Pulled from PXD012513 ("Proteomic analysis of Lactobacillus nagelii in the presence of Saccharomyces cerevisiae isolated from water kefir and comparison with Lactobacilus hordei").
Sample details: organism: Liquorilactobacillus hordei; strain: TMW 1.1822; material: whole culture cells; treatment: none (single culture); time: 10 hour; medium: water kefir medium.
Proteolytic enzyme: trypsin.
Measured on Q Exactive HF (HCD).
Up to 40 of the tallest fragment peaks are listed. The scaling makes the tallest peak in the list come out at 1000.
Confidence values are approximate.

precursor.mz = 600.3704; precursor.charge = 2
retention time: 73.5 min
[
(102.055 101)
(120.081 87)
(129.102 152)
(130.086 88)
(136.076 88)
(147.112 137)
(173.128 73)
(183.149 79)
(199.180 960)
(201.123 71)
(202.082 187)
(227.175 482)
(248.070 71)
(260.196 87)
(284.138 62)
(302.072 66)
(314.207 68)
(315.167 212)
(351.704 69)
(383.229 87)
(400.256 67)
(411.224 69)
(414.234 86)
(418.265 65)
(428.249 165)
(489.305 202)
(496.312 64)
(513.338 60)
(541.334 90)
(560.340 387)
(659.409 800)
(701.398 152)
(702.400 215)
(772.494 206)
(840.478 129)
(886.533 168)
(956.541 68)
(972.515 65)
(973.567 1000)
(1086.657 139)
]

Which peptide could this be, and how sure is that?
ILSNIVATQIK (0.99)

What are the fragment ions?
973.567 = y9 | 199.180 = a2 | 659.409 = y6 | 227.175 = b2 | 560.340 = y5 | 315.167 = internal LSN | 772.494 = y7 | 489.305 = y4 | 202.082 = internal SN | 886.533 = y8 | 428.249 = b4 | 129.102 = y1-H2O | 1086.657 = y10 | 147.112 = y1 | 541.334 = b5 | 130.086 = y1-NH3 | 260.196 = y2 | 414.234 = internal SNIV | 173.128 = internal LS-CO | 201.123 = internal LS | 411.224 = b4-NH3 | 314.207 = b3 | 956.541 = y9-NH3 | 400.256 = a4 | 513.338 = a5

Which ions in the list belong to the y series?
y1, y2, y4, y5, y6, y7, y8, y9 and y10.

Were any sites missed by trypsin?
No, none.